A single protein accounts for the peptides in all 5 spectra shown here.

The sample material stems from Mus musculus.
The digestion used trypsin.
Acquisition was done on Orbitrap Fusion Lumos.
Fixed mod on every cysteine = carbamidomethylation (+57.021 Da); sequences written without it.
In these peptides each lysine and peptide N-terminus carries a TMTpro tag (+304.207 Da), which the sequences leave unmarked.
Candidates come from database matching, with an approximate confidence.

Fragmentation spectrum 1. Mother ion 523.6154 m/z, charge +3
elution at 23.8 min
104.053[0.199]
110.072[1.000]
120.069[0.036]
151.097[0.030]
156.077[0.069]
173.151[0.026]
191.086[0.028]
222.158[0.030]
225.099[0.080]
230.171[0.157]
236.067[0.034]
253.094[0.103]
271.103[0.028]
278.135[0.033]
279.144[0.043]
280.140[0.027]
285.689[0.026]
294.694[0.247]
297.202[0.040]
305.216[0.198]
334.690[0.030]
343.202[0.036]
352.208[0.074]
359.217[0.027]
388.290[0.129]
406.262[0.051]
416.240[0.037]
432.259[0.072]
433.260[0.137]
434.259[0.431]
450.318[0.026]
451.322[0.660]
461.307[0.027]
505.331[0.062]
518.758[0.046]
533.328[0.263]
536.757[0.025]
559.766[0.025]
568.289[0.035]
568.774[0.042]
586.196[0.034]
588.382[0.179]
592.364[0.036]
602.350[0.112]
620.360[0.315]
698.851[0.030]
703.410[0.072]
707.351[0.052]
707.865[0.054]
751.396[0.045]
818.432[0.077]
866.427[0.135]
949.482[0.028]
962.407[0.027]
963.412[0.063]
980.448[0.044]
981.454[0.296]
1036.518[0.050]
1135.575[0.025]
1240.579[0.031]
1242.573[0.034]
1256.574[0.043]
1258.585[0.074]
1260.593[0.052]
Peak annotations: 104.053 = imm. M | 110.072 = imm. H | 225.099 = DH-CO internal | 253.094 = DH internal | 294.694 = y2++ | 305.216 = intact tag | 343.202 = y3-H2O++ | 352.208 = y3++ | 406.262 = a1 | 434.259 = b1 | 451.322 = y1 | 505.331 = a2 | 518.758 = y6++ | 533.328 = b2 | 559.766 = b7++ | 568.289 = y7++ | 588.382 = y2 | 592.364 = a3 | 602.350 = b3-H2O | 620.360 = b3 | 703.410 = y3 | 751.396 = b4 | 818.432 = y4 | 866.427 = b5 | 949.482 = y5 | 981.454 = b6 | 1036.518 = y6 | 1135.575 = y7
Peptide call: EVSMDDHK (firm)

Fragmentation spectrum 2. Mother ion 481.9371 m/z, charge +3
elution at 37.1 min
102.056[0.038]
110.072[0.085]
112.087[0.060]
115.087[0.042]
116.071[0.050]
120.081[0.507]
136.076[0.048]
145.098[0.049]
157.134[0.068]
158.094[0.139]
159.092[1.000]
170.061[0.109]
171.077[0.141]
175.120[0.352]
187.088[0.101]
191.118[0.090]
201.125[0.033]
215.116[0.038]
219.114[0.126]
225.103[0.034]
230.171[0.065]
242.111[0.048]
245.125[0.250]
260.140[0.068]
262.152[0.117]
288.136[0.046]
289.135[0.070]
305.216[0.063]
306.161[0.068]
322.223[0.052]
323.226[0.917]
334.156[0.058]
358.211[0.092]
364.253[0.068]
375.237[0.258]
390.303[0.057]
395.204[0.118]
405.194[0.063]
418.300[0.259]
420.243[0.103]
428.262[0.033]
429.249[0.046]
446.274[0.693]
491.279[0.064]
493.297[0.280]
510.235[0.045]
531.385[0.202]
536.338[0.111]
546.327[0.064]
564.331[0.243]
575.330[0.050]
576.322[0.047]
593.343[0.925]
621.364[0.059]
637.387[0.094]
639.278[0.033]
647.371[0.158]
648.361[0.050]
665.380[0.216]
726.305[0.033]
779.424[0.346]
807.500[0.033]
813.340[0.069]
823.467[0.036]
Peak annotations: 112.087 = imm. R-NH3 | 120.081 = imm. F | 158.094 = y1-NH3 | 159.092 = imm. W | 175.120 = y1 | 191.118 = FA-CO internal | 201.125 = LS internal | 219.114 = FA internal | 245.125 = y2-NH3 | 260.140 = TW-CO internal | 262.152 = y2 | 288.136 = TW internal | 305.216 = intact tag | 306.161 = WF-CO internal | 334.156 = WF internal | 358.211 = y3-NH3 | 375.237 = y3 | 405.194 = WFA internal | 428.262 = y4-H2O | 429.249 = y4-NH3 | 446.274 = y4 | 493.297 = b2 | 536.338 = a3 | 546.327 = b3-H2O | 564.331 = b3 | 575.330 = y5-H2O | 576.322 = y5-NH3 | 593.343 = y5 | 637.387 = a4 | 647.371 = b4-H2O | 665.380 = b4 | 779.424 = y6
Peptide call: TSATWFALSR (firm)

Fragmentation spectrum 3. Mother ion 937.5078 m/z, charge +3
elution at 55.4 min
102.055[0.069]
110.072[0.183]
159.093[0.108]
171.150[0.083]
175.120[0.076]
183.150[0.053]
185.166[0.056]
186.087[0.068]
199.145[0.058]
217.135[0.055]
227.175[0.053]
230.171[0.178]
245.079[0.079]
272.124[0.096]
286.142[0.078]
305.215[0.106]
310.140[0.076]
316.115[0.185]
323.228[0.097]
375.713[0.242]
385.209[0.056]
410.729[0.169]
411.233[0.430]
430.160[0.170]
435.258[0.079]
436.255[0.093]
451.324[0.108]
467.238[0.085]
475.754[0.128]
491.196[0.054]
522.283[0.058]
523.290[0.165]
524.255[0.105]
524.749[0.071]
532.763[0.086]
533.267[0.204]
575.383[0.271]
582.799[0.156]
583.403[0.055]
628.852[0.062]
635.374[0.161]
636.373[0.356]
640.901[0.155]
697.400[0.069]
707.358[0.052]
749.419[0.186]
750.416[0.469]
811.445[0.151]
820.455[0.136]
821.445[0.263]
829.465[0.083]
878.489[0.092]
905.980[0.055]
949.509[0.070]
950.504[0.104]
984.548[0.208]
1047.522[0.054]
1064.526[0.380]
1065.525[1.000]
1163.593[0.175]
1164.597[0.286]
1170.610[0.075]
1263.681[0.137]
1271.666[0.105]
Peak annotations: 102.055 = imm. E | 175.120 = y1 | 272.124 = VGD internal | 286.142 = GDL internal | 305.215 = intact tag | 316.115 = AED internal | 385.209 = VGDL internal | 430.160 = NAED internal | 436.255 = b1 | 523.290 = b2 | 636.373 = b3 | 750.416 = b4 | 821.445 = b5 | 950.504 = b6 | 1047.522 = b7-H2O | 1065.525 = b7 | 1164.597 = b8 | 1263.681 = b9
Peptide call: MSINAEDVVVGDLVEVKGGDR (good)

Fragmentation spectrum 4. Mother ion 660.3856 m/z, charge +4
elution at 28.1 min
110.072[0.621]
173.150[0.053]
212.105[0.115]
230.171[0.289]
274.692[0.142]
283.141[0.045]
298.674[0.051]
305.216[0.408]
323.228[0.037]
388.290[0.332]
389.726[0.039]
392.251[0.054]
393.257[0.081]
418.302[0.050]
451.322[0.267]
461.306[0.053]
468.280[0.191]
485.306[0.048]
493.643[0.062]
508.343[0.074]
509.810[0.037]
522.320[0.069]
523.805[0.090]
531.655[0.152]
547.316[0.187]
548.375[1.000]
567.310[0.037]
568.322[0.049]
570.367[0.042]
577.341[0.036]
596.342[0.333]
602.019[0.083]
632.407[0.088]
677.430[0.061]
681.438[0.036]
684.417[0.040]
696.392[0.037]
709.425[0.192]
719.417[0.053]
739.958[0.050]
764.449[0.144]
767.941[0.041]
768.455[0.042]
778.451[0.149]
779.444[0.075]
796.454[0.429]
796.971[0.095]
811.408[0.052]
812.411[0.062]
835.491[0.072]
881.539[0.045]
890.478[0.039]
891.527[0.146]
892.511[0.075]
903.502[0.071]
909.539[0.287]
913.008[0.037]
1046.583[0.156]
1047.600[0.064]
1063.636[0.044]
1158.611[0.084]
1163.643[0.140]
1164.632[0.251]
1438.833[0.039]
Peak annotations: 110.072 = imm. H | 212.105 = NP internal | 274.692 = y2++ | 283.141 = PNA internal | 305.216 = intact tag | 451.322 = y1 | 468.280 = b1 | 493.643 = b7+++ | 523.805 = b6++ | 531.655 = b8+++ | 548.375 = y2 | 577.341 = y10+++ | 596.342 = b2 | 602.019 = b10+++ | 677.430 = y3 | 681.438 = a3 | 684.417 = HKN internal | 709.425 = b3 | 739.958 = b7++ | 764.449 = y4 | 778.451 = b4-H2O | 796.454 = b4 | 796.971 = b8++ | 835.491 = y5 | 891.527 = b5-H2O | 892.511 = b5-NH3 | 909.539 = b5
Peptide call: YQLSIHKNPNASEPK (firm)

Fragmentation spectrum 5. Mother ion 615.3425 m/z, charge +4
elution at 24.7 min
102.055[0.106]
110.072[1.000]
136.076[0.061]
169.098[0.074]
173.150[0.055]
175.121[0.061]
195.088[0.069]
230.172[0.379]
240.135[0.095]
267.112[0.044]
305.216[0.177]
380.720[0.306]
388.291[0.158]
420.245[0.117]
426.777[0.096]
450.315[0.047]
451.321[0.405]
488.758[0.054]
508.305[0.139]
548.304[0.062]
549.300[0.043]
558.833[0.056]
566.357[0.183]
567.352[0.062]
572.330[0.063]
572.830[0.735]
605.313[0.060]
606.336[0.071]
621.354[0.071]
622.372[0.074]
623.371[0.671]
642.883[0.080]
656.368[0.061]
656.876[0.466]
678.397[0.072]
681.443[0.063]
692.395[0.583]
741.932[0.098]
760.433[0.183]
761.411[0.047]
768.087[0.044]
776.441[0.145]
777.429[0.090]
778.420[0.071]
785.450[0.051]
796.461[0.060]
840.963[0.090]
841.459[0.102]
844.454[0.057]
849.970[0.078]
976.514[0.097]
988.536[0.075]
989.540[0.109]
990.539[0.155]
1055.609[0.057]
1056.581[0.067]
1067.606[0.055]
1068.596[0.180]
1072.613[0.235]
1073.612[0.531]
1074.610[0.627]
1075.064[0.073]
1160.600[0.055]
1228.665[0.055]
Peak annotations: 102.055 = imm. E | 110.072 = imm. H | 136.076 = imm. Y | 169.098 = PA internal | 195.088 = HG internal | 240.135 = PAA internal | 267.112 = EH internal | 305.216 = intact tag | 380.720 = y4++ | 420.245 = b1 | 426.777 = b2++ | 451.321 = y1 | 488.758 = y6++ | 508.305 = b3++ | 566.357 = y2 | 572.830 = b4++ | 621.354 = b5++ | 623.371 = y3 | 656.876 = b6++ | 692.395 = b7++ | 741.932 = b8++ | 760.433 = y4 | 776.441 = b9-H2O++ | 785.450 = b9++ | 840.963 = b10-H2O++ | 841.459 = b10-NH3++ | 849.970 = b10++ | 976.514 = y6
Peptide call: DKYEPAAVSEHGDK (firm)

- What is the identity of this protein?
  Sodium/potassium-transporting ATPase subunit alpha-1 (Atp1a1, Q8VDN2).

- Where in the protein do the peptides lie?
  DKYEPAAVSEHGDK (8-21), EVSMDDHK (38-45), MSINAEDVVVGDLVEVKGGDR (178-198), TSATWFALSR (414-423), YQLSIHKNPNASEPK (488-502).

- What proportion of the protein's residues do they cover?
  Coverage = 68/1023 residues = 7%.